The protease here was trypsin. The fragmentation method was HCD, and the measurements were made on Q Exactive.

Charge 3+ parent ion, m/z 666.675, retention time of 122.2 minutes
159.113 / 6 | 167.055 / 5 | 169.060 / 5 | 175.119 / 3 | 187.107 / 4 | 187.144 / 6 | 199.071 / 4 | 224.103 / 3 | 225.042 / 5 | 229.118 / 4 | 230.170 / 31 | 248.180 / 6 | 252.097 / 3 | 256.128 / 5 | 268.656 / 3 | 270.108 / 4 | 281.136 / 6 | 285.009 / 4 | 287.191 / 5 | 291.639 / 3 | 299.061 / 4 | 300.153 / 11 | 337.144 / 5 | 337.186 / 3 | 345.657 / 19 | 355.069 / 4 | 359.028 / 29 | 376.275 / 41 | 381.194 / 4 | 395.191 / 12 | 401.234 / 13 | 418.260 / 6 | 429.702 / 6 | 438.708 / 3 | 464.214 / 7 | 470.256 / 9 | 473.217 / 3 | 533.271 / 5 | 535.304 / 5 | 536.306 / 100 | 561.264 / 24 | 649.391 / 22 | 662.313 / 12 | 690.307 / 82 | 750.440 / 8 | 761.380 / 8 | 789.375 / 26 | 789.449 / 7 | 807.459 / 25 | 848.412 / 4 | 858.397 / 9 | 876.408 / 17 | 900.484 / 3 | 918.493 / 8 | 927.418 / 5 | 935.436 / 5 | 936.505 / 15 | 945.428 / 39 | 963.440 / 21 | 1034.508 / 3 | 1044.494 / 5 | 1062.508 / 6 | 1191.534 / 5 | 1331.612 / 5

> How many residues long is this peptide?
The peptide has 14 residues.

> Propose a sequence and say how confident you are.
[TMT6plex]-GNC[Carbamidomethyl]EVSSVEGTLC[Carbamidomethyl]K[TMT6plex] [secure]

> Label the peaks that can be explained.
536.306 -> y2, 690.307 -> b4, 376.275 -> y1, 945.428 -> b7-H2O, 230.170 -> tag ion, 789.375 -> b5, 807.459 -> y5, 561.264 -> b3, 649.391 -> y3, 963.440 -> b7, 876.408 -> b6, 936.505 -> y6, 401.234 -> b2, 662.313 -> a4, 858.397 -> b6-H2O, 761.380 -> a5, 750.440 -> y4, 918.493 -> y6-H2O, 789.449 -> y5-H2O, 1062.508 -> b8, 159.113 -> int. VS-CO, 533.271 -> a3, 1044.494 -> b8-H2O, 1331.612 -> b11-H2O, 287.191 -> b1, 229.118 -> int. EV, 848.412 -> a6, 187.107 -> int. VS, 1034.508 -> a8, 268.656 -> y2^2+

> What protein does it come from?
CD302 antigen (CD302, Q8IX05), residues 141 to 154 (other genes whose proteins hold it: 1).

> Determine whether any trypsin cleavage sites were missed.
No site was missed.

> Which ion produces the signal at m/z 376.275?
The peak at m/z 376.275 is the ion y1, which here means the last residue (K), charge 1+.

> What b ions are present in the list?
b1, b2, b3, b4, b5, b6, b7 and b8.